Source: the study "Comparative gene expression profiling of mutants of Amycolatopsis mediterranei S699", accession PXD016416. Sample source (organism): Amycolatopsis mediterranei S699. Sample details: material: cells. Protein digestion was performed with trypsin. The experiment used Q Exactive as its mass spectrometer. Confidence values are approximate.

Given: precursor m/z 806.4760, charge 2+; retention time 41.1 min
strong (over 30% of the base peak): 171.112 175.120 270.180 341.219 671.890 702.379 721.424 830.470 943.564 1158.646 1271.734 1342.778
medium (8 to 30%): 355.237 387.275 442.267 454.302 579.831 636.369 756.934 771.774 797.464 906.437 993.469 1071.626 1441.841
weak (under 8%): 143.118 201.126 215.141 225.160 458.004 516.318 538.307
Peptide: VAVALSQLKGEEVLR (high, 99%)
PTMs: none
Molecular formula: C71H126N20O22
Precursor error: +1.2 ppm
Explained intensity: 91%
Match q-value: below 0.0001
Protein match: DsbA oxidoreductase (RAM_34970, A0A9R0P391)
Protein's organism: Amycolatopsis mediterranei
Order not shown by the fragments: G10-E11, V13-L14
Fragment annotation:
143.118	a2
171.112	b2
175.120	y1
270.180	b3
341.219	b4
355.237	internal AVAL
387.275	y3
442.267	internal LSQL
454.302	b5
516.318	y4
579.831	y10++
636.369	y11++
671.890	y12++
702.379	y6
721.424	y13++
756.934	y14++
797.464	p-H2O++
830.470	y7
943.564	y8
1071.626	y9
1158.646	y10
1271.734	y11
1342.778	y12
1441.841	y13